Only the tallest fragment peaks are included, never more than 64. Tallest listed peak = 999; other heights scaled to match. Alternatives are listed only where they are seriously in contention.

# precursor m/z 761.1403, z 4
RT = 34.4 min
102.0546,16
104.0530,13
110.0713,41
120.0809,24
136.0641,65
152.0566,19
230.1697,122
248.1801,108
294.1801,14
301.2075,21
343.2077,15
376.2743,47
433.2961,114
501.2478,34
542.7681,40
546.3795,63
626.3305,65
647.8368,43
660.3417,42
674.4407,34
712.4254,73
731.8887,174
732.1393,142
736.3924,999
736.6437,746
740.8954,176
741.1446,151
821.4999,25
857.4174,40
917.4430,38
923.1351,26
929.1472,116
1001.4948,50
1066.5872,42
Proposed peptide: [TMT6plex]-ALSSSK[TMT6plex]QS[Phospho]SSSRDDNMFQIGK[TMT6plex] with an M+1 precursor
Posterior probability: 0.20
Other possibilities: [TMT6plex]-ALS[Phospho]SSK[TMT6plex]QSSSSRDDNMFQIGK[TMT6plex] with an M+1 precursor (0.20); [TMT6plex]-ALSS[Phospho]SK[TMT6plex]QSSSSRDDNMFQIGK[TMT6plex] with an M+1 precursor (0.15); [TMT6plex]-ALSSS[Phospho]K[TMT6plex]QSSSSRDDNMFQIGK[TMT6plex] with an M+1 precursor (0.15); anything else (0.30)
Same sequence; the site is what is uncertain.
Assigned peaks, assuming the first:
y1	376.2743
y2	433.2961
y3	546.3795
y4	674.4407
y5	821.4999
y7	1066.5872
y13++	857.4174
b1	301.2075
prec-H3PO4++++	736.3924
imm. M	104.0530
imm. F	120.0809
intact tag	230.1697
prec-H3PO4++++ iso1	736.6437

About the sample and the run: The sample under study is from Homo sapiens. Recorded for this sample: strain: NCI-H1155; material: cells; health: lung cancer cell line; dose: 1 µM; time: 3 h; extract: IMAC phosphopeptide enrichment; tmt channels: DMSO vehicle, foretinib, cabozantinib (duplicates each). Protein digestion was performed with trypsin. The spectra were recorded on Q Exactive.